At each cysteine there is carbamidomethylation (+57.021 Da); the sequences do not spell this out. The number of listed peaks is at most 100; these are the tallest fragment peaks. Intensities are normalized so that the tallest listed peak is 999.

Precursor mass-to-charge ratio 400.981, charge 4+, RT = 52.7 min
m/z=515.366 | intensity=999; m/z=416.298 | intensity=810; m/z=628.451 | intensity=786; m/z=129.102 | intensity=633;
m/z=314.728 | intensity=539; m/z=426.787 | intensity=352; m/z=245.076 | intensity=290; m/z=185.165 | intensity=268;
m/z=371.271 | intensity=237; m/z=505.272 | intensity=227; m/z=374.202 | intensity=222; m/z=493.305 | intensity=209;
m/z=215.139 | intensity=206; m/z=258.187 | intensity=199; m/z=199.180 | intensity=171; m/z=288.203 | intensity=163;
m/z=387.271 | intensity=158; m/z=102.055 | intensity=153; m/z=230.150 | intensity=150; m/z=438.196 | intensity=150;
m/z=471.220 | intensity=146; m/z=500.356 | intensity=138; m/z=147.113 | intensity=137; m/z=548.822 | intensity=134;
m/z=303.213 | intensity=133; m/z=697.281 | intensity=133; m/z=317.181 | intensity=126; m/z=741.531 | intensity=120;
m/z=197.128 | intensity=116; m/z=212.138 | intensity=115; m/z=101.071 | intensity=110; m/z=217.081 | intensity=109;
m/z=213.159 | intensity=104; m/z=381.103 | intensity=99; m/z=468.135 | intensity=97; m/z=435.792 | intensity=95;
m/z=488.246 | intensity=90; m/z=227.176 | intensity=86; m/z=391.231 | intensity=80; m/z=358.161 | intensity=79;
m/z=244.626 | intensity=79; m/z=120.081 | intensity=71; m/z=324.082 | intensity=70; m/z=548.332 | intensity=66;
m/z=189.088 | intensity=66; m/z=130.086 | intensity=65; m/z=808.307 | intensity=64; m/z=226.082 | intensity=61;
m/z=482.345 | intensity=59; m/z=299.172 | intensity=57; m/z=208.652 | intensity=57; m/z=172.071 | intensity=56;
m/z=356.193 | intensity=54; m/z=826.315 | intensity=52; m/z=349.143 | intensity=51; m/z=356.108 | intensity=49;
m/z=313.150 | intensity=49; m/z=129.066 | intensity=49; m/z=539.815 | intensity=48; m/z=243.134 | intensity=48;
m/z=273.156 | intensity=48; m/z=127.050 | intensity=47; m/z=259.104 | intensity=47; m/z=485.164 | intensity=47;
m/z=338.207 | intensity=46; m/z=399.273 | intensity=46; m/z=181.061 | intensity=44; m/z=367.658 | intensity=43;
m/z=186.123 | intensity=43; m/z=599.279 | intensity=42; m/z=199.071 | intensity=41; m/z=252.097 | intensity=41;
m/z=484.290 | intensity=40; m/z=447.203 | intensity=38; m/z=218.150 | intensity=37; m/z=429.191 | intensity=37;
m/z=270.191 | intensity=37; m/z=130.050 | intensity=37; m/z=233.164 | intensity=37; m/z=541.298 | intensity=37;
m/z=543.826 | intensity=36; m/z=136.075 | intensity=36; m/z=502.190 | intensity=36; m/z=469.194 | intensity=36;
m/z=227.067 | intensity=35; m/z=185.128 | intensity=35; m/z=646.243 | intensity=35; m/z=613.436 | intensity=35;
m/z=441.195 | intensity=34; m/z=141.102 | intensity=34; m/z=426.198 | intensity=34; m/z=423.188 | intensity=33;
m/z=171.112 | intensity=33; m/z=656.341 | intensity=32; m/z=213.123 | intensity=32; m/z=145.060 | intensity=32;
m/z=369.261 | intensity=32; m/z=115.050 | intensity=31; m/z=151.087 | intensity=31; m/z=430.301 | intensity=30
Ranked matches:
1. KTSGNQDEILVIRK, high, 99%
Modifications: none
Cleavages seen: 12 of 13
Source protein: Dynamin-1 (DNM1, Q05193)
Precursor neutral mass: 1599.895 Da
Ions assigned: 147.11 = y_1, 303.21 = y_2, 416.30 = y_3, 208.65 = y_3++, 515.37 = y_4, 258.19 = y_4++, 628.45 = y_5, 314.73 = y_5++, 741.53 = y_6, 371.27 = y_6++, 435.79 = y_7++, 493.31 = y_8++, 230.15 = b_2, 317.18 = b_3, 374.20 = b_4, 488.25 = b_5, 244.63 = b_5++, 129.10 = y_1-H2O, 130.09 = y_1-NH3, 399.27 = y_3-NH3, 426.79 = y_7-H2O++, 548.33 = y_9-H2O++, 548.82 = y_9-NH3++, 212.14 = b_2-H2O, 213.12 = b_2-NH3, 299.17 = b_3-H2O, 356.19 = b_4-H2O, 471.22 = b_5-NH3, 599.28 = b_6-NH3, 127.05 = int SG-H2O, 145.06 = int SG, 172.07 = int GN, 185.17 = int LV-CO, 189.09 = int TS, 199.18 = int IL-CO, 213.16 = int LV, 215.14 = int EI-CO, 217.08 = int DE-CO, 227.07 = int DE-H2O, 227.18 = int IL, 243.13 = int EI, 245.08 = int DE, 259.10 = int SGN, 270.19 = int IR, 358.16 = int DEI, 369.26 = int VIR, 482.35 = int LVIR, 101.07 = imm Q, 102.06 = imm E

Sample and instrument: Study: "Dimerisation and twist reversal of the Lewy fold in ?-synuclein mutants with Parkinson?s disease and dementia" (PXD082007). Source species: Homo sapiens. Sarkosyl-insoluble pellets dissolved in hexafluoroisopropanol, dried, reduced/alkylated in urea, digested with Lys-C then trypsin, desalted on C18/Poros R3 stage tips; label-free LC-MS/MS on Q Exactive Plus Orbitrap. Conditions of this sample: material: brain; extract: sarkosyl-insoluble fraction; method: label-free LC-MS/MS, Q Exactive Plus. The proteins were cleaved with trypsin. Fragmentation | HCD.